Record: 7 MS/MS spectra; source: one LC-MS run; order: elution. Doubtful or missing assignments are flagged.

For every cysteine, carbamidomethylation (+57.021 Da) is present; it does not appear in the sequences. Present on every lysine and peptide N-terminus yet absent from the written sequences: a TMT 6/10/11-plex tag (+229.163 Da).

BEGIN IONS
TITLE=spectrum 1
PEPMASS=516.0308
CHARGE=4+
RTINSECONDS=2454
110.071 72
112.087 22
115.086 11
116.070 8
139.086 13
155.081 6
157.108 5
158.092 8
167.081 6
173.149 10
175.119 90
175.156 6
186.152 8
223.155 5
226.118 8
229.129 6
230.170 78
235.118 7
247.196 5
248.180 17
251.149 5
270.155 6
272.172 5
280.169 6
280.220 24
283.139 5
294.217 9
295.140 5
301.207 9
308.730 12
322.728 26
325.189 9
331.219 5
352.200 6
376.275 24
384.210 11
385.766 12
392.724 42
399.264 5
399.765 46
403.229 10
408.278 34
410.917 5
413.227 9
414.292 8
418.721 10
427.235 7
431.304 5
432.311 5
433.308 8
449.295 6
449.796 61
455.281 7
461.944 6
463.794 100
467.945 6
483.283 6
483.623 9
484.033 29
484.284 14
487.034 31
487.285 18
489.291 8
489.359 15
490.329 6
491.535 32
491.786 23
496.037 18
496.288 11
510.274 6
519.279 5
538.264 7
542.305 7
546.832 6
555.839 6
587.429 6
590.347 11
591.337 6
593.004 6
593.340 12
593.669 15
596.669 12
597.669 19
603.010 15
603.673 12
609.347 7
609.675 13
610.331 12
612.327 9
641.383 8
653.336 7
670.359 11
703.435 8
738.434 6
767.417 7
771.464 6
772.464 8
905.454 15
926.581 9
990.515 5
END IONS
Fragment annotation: {"175.119": "y1", "403.229": "y3", "280.169": "y4++", "392.724": "y6++", "587.429": "b1", "294.217": "b1++", "322.728": "b2++", "399.765": "b4++", "926.581": "b5", "463.794": "b5++", "555.839": "b7++", "157.108": "y1-H2O", "158.092": "y1-NH3", "542.305": "y4-NH3", "670.359": "y5-NH3", "767.417": "y6-NH3", "384.210": "y6-NH3++", "427.235": "y7-H3PO4++", "519.279": "y9-H3PO4++", "455.281": "b5-NH3++", "546.832": "b7-H2O++", "590.347": "b8-H3PO4++", "491.535": "prec-H3PO4++++", "283.139": "internal-PGQ", "610.331": "internal-PQRLD", "112.087": "imm(R-NH3)", "230.170": "cleaved tag", "491.786": "prec-H3PO4++++ isotope"}
Top candidate: KGPGQPSS[Phospho]PQRLDR (confidence 95%)

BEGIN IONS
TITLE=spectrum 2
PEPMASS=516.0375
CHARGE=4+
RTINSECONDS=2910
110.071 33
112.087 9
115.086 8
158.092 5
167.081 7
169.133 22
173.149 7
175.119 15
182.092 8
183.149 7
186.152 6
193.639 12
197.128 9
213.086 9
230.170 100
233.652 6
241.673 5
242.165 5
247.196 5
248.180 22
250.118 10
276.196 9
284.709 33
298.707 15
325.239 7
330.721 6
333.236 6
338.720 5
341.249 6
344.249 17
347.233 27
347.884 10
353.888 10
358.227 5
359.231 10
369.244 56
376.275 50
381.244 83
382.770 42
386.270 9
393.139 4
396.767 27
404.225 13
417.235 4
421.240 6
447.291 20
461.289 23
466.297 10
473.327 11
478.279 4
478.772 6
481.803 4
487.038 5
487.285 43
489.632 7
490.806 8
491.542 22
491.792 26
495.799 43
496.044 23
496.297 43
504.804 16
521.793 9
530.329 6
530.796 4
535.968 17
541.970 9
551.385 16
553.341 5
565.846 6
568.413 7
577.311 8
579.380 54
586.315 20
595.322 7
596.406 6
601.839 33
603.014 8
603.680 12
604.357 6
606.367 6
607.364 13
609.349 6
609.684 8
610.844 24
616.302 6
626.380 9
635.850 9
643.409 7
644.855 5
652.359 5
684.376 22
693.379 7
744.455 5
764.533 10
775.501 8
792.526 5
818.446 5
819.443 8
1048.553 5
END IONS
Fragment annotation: {"376.275": "y1", "330.721": "y3++", "381.244": "y4++", "487.285": "y6++", "386.270": "b1", "193.639": "b1++", "242.165": "b2++", "596.406": "b3", "298.707": "b3++", "347.233": "b4++", "792.526": "b5", "396.767": "b5++", "461.289": "b6++", "643.409": "y3-NH3", "744.455": "y4-NH3", "478.279": "y6-H2O++", "478.772": "y6-NH3++", "521.793": "y7-H3PO4++", "586.315": "y8-H3PO4++", "635.850": "y9-H3PO4++", "684.376": "y10-H3PO4++", "466.297": "b2-NH3", "233.652": "b2-NH3++", "579.380": "b3-NH3", "338.720": "b4-NH3++", "775.501": "b5-NH3", "495.799": "b7-H3PO4++", "601.839": "b9-H3PO4++", "652.359": "b10-H3PO4++", "568.413": "a3", "764.533": "a5", "491.542": "prec-H3PO4++++", "112.087": "imm(R-NH3)", "230.170": "cleaved tag", "491.792": "prec-H3PO4++++ isotope", "496.297": "b7-H3PO4++ isotope"}
Top candidate: RPLPVES[Phospho]PDTQRK (confidence 99%)

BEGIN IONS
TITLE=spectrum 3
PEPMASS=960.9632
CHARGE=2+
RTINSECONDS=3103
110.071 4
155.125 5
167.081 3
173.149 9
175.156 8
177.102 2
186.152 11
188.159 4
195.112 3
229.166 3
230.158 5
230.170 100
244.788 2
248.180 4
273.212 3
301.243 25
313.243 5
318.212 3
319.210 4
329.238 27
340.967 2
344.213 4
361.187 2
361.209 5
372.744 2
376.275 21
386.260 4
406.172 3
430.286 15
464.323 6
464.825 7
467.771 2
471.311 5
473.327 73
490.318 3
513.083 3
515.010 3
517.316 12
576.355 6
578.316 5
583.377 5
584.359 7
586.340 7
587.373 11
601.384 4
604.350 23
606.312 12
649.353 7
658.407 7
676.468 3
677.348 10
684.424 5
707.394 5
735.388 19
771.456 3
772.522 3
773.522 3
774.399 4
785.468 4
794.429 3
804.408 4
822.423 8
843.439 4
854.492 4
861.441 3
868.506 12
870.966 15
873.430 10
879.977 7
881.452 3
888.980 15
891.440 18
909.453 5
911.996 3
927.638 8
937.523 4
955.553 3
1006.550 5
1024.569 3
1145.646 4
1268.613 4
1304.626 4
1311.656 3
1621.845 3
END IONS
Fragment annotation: {"376.275": "y1", "473.327": "y2", "601.384": "y3", "329.238": "b1", "430.286": "b2", "517.316": "b3", "604.350": "b4", "735.388": "b5", "822.423": "b6", "909.453": "b7", "583.377": "y3-H2O", "584.359": "y3-NH3", "684.424": "y4-CH4SO", "586.340": "b4-H2O", "804.408": "b6-H2O", "891.440": "b7-H2O", "301.243": "a1", "576.355": "a4", "707.394": "a5", "794.429": "a6", "881.452": "a7", "230.170": "cleaved tag"}
Top candidate: VTSSMSSPS[Phospho]M[Oxidation]QPK (confidence 80%); VTSSMSS[Phospho]PSM[Oxidation]QPK (confidence 15%)

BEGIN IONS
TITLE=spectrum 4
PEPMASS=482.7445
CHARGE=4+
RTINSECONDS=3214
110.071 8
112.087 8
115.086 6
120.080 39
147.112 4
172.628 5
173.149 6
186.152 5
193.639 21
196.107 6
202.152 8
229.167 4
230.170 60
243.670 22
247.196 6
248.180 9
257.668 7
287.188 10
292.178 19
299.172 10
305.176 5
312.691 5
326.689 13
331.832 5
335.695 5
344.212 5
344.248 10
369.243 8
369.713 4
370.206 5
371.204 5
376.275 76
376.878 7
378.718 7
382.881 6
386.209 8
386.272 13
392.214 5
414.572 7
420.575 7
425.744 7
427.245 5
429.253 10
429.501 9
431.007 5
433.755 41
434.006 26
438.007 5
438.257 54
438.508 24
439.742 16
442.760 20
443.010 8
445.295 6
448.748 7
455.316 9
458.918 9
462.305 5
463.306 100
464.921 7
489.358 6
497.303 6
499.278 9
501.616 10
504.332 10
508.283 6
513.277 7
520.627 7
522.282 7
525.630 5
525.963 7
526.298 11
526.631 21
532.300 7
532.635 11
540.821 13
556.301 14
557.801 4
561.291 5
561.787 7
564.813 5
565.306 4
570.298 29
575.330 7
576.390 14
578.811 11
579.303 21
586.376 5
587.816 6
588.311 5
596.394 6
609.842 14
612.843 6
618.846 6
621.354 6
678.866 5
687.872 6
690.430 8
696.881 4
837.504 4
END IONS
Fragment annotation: {"376.275": "y1", "463.306": "y2", "576.390": "y3", "690.430": "y4", "837.504": "y5", "497.303": "y6++", "386.272": "b1", "193.639": "b1++", "257.668": "b2++", "445.295": "y2-H2O", "575.330": "y8-H3PO4++", "292.178": "b3-H3PO4++", "335.695": "b4-H3PO4++", "112.087": "imm(R-NH3)", "120.080": "imm(F)", "230.170": "cleaved tag"}
Top candidate: RQS[Phospho]SS[Phospho]RFNLSK (confidence 65%); RQS[Phospho]S[Phospho]SRFNLSK (confidence 30%)

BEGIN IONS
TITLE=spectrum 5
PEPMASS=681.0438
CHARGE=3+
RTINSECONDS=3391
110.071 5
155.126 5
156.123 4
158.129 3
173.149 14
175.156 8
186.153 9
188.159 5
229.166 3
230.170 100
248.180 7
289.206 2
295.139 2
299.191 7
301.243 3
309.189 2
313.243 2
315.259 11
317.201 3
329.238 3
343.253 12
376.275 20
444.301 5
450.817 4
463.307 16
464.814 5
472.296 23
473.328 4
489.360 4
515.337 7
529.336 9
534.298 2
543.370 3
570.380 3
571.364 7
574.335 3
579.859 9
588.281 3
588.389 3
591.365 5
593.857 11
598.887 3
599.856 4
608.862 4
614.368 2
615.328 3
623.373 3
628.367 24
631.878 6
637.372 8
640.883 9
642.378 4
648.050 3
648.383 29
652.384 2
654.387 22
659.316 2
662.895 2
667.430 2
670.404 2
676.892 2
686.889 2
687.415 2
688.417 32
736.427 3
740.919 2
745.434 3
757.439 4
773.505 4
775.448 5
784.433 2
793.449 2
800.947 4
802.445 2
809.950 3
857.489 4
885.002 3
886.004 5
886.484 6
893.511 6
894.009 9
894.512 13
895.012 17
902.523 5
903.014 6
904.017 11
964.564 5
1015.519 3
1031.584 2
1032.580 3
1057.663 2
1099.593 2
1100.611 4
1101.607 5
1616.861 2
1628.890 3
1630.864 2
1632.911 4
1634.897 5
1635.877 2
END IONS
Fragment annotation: {"376.275": "y1", "463.307": "y2", "591.365": "y3", "688.417": "y4", "343.253": "b1", "472.296": "b2", "571.364": "b3", "464.814": "b4++", "1057.663": "b5", "529.336": "b5++", "593.857": "b6++", "574.335": "y3-NH3", "670.404": "y4-H2O", "757.439": "y5-H3PO4", "886.484": "y6-H3PO4", "1015.519": "y7-H3PO4", "686.889": "y8-H3PO4++", "736.427": "y9-H3PO4++", "800.947": "y10-H3PO4++", "628.367": "b7-H3PO4++", "676.892": "b8-H3PO4++", "740.919": "b9-H3PO4++", "784.433": "b10-H3PO4++", "315.259": "a1", "444.301": "a2", "543.370": "a3", "648.383": "prec-H3PO4+++", "230.170": "cleaved tag"}
Top candidate: IEVKEES[Phospho]PQSK (confidence 99%)

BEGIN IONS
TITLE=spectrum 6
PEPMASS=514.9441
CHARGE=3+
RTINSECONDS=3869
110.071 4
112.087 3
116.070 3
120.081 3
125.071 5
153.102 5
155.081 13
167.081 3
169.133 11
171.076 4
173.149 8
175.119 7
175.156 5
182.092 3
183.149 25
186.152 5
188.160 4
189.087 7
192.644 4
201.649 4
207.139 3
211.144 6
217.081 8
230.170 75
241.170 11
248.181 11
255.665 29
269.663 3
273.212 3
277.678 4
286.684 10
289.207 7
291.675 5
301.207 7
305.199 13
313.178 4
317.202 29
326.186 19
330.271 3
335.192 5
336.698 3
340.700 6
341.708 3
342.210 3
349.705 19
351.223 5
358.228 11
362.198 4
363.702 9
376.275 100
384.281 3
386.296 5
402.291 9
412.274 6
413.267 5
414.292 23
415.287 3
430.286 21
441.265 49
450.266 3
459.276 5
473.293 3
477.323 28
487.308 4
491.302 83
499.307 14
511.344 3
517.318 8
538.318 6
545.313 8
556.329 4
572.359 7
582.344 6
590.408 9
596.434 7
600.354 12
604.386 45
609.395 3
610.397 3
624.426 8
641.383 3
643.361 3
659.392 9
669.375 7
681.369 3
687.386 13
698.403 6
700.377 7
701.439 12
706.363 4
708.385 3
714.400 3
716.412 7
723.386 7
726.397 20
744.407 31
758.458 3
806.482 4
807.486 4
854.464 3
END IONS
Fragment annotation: {"376.275": "y1", "491.302": "y2", "604.386": "y3", "701.439": "y4", "351.223": "y4++", "758.458": "y5", "317.202": "b1", "430.286": "b2", "517.318": "b3", "473.293": "y2-H2O", "412.274": "b2-H2O", "499.307": "b3-H2O", "600.354": "b4-H3PO4", "687.386": "b5-H3PO4", "744.407": "b6-H3PO4", "289.207": "a1", "402.291": "a2", "230.170": "cleaved tag"}
Top candidate: SIST[Phospho]SGPLDK (confidence 60%); SISTS[Phospho]GPLDK (confidence 25%); SIS[Phospho]TSGPLDK (confidence 10%)

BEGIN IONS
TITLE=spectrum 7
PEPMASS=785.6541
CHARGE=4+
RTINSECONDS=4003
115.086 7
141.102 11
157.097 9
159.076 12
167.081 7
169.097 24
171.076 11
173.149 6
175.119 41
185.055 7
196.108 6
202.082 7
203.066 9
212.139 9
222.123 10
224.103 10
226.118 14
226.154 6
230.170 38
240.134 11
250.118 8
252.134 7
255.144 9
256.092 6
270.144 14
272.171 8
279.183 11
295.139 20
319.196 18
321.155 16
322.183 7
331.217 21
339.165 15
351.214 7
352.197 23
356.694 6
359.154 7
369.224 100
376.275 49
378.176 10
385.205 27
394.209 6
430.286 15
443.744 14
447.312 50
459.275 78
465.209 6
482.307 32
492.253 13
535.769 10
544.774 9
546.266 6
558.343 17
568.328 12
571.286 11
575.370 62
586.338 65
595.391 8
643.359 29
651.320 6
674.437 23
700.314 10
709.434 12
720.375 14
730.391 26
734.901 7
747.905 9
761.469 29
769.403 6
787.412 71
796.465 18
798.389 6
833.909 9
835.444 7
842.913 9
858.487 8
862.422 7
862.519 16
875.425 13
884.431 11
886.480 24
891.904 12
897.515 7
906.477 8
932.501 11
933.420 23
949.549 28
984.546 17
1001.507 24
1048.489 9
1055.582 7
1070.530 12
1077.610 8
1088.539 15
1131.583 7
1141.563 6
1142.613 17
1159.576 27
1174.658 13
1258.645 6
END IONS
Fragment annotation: {"376.275": "y1", "447.312": "y2", "575.370": "y3", "674.437": "y4", "761.469": "y5", "862.519": "y6", "949.549": "y7", "1077.610": "y8", "1174.658": "y9", "331.217": "b1", "459.275": "b2", "643.359": "b4", "730.391": "b5", "787.412": "b6", "886.480": "b7", "1001.507": "b8", "1088.539": "b9", "1159.576": "b10", "1258.645": "b11", "430.286": "y2-NH3", "558.343": "y3-NH3", "769.403": "b6-H2O", "1070.530": "b9-H2O", "1141.563": "b10-H2O", "858.487": "a7", "1131.583": "a10", "252.134": "internal-PAT-H2O", "270.144": "internal-PAT", "359.154": "internal-SGVD", "230.170": "cleaved tag"}
Top candidate: TQPSSGVDSAVGTLPATS[Phospho]PQSTSVQAK (confidence 65%); TQPSSGVDSAVGT[Phospho]LPATSPQSTSVQAK (confidence 20%); TQPSSGVDSAVGTLPAT[Phospho]SPQSTSVQAK (confidence 10%)

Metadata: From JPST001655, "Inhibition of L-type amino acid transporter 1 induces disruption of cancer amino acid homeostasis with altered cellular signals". Source organism: Homo sapiens. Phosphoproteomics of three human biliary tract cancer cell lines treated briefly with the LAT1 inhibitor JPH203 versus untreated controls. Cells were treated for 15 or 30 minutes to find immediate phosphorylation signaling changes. Tryptic phosphopeptides enriched by Fe(III)-IMAC, TMT 10-plex labeled, mixed, high pH C18 fractionated; nano LC-MS/MS on Q Exactive, MS2-based TMT quantitation. The sample: material: biliary tract cancer cells; strain: KKU-100; time: 15 min; extract: Fe(III)-IMAC phosphopeptide enrichment. Peptides were generated by digestion with trypsin. Run on Q Exactive.